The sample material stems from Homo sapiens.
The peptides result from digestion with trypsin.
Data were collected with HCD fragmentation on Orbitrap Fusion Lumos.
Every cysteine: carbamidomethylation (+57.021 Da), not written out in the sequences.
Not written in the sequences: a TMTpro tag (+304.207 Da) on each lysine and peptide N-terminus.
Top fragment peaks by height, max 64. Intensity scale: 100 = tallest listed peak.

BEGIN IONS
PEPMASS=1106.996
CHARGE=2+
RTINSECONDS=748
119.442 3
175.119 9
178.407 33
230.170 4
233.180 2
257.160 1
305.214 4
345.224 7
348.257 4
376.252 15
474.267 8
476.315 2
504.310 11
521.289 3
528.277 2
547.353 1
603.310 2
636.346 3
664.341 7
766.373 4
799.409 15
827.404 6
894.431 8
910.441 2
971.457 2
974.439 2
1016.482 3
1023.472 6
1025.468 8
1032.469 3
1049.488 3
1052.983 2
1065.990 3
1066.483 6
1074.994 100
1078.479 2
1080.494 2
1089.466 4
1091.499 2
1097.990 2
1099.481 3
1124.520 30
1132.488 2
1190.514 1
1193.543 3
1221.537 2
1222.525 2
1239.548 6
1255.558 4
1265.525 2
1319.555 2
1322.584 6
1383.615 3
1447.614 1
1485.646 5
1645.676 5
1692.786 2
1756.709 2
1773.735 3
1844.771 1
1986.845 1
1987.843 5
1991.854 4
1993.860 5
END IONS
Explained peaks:
175.12,y1
345.22,y3
474.27,y4
603.31,y5
766.37,y6
894.43,y7
1023.47,y8
1124.52,y9
1239.55,y10
376.25,b1
504.31,b2
664.34,b3
827.40,b4
974.44,b5
1089.47,b6
1190.51,b7
1319.56,b8
1447.61,b9
257.16,y2-NH3
1221.54,y10-H2O
1222.53,y10-NH3
1322.58,y11-CH4SO
1485.65,y12-CH4SO
1645.68,y13-CH4SO
1773.74,y14-CH4SO
910.44,b5-CH4SO
1025.47,b6-CH4SO
1255.56,b8-CH4SO
1383.62,b9-CH4SO
348.26,a1
476.32,a2
636.35,a3
799.41,a4
1074.99,precursor-CH4SO++
1097.99,precursor-H2O++
305.21,whole tag
First choice: AQCYM[+15.9949]DTEQYEEAVR, probability 99%
Modified residues: oxidation on M5; Formula: C86[13C]7H142N22[15N]2O34S2; Monoisotopic mass: 2211.9737 Da; Explained intensity: 74%; Bonds covered: 13 of 14; Protein's organism: Homo sapiens; Measured neutral mass: 2211.977 Da; Stretches of unproven order: A13-V14